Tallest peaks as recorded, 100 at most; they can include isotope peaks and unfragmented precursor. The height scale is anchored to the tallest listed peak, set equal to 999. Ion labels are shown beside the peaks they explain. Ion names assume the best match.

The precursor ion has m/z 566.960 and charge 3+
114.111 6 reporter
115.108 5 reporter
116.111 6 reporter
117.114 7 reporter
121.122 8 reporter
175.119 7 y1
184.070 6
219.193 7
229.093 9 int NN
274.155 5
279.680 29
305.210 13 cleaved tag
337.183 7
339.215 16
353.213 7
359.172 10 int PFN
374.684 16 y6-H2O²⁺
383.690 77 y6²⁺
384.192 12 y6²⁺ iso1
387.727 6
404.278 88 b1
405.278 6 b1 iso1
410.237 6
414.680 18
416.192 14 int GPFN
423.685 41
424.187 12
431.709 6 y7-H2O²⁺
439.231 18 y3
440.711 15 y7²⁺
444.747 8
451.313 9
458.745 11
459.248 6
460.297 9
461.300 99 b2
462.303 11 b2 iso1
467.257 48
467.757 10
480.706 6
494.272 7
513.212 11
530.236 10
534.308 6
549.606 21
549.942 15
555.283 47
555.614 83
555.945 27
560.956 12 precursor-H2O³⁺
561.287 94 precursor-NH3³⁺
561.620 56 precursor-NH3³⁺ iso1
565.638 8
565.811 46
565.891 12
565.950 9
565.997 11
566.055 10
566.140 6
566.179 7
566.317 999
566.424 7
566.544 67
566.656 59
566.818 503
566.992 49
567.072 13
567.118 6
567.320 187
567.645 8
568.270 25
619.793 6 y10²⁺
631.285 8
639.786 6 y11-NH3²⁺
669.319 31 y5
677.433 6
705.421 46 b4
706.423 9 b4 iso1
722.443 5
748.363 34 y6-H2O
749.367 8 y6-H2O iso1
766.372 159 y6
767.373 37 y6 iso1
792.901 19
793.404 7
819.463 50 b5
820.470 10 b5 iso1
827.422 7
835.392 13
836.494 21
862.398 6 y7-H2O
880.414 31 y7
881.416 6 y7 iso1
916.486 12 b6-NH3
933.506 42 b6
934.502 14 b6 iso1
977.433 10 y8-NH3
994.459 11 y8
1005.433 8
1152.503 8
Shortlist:
1. (+304.21)-VGPFNNPTETYR: 0.99
PTMs: an iTRAQ 8-plex tag on the N-terminus
Chemical formula: C69[13C]7H115N20[15N]O23
Calculated monoisotopic mass: 1697.8680 Da
Matched intensity: 30%
Backbone bonds with an ion: 8 of 11
From protein: Transmembrane 9 superfamily member (PHATRDRAFT_13662, B7G2V6)
Protein positions: 14-25
Stretches of unproven order: P3-F4, T8-E9, T10-Y11

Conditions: Source species: Phaeodactylum tricornutum. The sample: material: cells. The enzyme used for digestion was trypsin. Instrument: LTQ Orbitrap Velos.